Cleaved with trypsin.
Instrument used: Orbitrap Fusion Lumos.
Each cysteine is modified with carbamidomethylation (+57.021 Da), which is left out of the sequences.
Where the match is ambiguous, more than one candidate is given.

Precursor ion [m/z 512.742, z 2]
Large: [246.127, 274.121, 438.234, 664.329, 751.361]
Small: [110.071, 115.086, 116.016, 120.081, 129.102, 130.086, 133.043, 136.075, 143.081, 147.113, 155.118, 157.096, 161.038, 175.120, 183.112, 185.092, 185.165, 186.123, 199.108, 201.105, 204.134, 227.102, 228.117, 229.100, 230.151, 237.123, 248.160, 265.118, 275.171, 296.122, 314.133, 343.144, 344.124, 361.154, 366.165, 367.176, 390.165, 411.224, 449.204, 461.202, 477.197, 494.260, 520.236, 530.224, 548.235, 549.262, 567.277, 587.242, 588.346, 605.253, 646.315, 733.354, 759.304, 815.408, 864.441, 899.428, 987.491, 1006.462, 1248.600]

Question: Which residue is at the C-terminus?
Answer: Lysine [K].

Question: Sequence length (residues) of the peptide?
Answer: It contains 9 residues.

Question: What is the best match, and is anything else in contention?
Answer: {"CLSPEYAGK": 0.99}

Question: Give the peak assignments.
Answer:
y1	147.113
y2	204.134
y3	275.171
y4	438.234
y5	567.277
y6	664.329
y7	751.361
y8	864.441
b2	274.121
b3	361.154
y1-H2O	129.102
y1-NH3	130.086
y2-H2O	186.123
y5-H2O	549.262
y6-H2O	646.315
y7-H2O	733.354
y7-H2O^2+	367.176
b3-H2O	343.144
a1	133.043
a2	246.127
internal-SP-CO	157.096
internal-SP	185.092
internal-PE-CO	199.108
internal-PE	227.102
internal-SPE-H2O	296.122
internal-SPE	314.133
internal-PEY	390.165
internal-PEYA	461.202
internal-SPEY	477.197
imm(Y)	136.075

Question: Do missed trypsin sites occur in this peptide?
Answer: Zero.